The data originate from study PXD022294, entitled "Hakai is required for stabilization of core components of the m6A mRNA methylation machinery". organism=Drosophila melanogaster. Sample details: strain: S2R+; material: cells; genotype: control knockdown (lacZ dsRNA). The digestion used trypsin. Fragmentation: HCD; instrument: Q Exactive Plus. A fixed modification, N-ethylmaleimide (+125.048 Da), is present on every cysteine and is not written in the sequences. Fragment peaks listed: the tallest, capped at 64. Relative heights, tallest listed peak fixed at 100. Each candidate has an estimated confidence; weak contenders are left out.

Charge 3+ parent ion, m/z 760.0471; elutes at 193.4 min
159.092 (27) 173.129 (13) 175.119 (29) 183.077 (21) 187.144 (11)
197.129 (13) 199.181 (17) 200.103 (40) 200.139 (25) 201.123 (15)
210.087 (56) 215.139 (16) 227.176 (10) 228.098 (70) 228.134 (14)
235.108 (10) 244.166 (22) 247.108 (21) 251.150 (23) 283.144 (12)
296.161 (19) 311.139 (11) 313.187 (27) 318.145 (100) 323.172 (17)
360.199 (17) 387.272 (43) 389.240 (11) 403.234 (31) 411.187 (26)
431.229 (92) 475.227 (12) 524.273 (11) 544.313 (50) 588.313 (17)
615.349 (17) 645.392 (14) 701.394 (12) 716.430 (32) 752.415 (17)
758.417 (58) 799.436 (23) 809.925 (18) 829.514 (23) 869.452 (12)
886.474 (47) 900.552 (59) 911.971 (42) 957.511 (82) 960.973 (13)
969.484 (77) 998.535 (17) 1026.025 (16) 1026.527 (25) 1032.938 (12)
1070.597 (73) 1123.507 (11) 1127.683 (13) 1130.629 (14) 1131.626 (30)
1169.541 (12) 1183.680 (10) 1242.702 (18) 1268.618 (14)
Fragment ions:
| m/z | ion |
|---|---|
| 969.484 | y17(2+) |
| 228.098 | b2 |
| 900.552 | y8 |
| 210.087 | b2-H2O |
| 911.971 | y16(2+) |
| 200.103 | a2 |
| 716.430 | y6 |
| 313.187 | a3 |
| 1026.527 | y18(2+) iso1 |
| 829.514 | y7 |
| 1242.702 | y11 |
| 809.925 | y14(2+) |
| 752.415 | y13(2+) |
| 323.172 | b3-H2O |
| 1026.025 | y18(2+) |
| 645.392 | y5 |
| 960.973 | y17-NH3(2+) |
| 1127.683 | y10 |
| 389.240 | y3 |
Peptide: (+26.02)-NSIDGFDNFDNIALAQKLEK
Match probability: 0.85
Competing matches: something else, probability 0.15
PTMs: an acetaldehyde adduct on the N-terminus | Calculated mass: 2277.1277 Da | Precursor error: -3.6 ppm | Matched intensity: 34% | Bond coverage: 12 of 19 | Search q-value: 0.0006 | Protein match: Clathrin heavy chain (Chc, P29742) | Location: 1483-1502 | Protein's organism: Drosophila melanogaster | Order not shown by the fragments: N1-S2, G5-F6, N8-F9, N11-I12, Q16-K17, L18-K20